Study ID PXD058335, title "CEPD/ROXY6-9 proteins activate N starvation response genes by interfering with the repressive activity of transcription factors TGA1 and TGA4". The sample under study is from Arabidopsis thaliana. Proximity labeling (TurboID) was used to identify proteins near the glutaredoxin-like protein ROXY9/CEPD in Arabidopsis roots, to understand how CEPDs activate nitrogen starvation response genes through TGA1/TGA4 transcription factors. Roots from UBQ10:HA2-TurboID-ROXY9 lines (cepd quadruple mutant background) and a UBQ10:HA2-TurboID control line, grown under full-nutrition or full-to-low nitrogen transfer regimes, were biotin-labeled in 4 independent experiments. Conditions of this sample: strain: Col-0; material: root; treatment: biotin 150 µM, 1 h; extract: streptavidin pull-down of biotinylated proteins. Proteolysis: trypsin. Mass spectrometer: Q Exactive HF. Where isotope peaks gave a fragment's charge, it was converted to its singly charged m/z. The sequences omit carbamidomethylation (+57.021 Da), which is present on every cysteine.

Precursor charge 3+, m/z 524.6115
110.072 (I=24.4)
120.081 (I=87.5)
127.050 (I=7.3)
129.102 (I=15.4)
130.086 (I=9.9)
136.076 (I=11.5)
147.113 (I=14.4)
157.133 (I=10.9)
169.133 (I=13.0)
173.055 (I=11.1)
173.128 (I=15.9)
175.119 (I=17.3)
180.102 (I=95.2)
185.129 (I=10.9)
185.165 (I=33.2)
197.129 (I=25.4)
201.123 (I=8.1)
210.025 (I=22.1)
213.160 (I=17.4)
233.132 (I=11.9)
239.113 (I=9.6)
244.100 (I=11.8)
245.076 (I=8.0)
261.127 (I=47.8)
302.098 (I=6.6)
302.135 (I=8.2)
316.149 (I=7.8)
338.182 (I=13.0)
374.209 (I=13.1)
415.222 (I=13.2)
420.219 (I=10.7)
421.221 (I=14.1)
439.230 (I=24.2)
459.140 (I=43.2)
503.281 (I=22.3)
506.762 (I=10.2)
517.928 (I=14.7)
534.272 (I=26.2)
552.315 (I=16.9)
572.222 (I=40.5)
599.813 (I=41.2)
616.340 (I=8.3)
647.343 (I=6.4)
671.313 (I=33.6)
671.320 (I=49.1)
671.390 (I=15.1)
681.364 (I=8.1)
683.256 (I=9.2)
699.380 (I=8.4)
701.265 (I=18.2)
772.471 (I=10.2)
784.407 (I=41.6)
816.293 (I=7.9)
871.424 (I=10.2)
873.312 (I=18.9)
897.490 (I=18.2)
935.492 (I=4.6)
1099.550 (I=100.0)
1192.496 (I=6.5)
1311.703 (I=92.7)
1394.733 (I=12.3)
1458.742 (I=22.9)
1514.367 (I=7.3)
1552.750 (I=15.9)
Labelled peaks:
y10 1099.550
y12 1311.703
y6 671.320
b2 261.127
y7 784.407
y11++ 599.813
b2-CH4SO 197.129
imm(H) 110.072
y13 1458.742
prec-CH4SO+++ 503.281
y8 897.490
y1 175.119
LVSD internal 415.222
b3 374.209
y13-CH4SO 1394.733
a2 233.132
y4 420.219
y9++ 506.762
VSD internal 302.135
SDI internal 316.149
y12-H2O++ 647.343
Proposed peptide: LM(ox)LVSDILHNSSAR (70%); alternatively LM(ox)LVSDIIHNSSAR (30%)
Precursor neutral mass: 1570.813 Da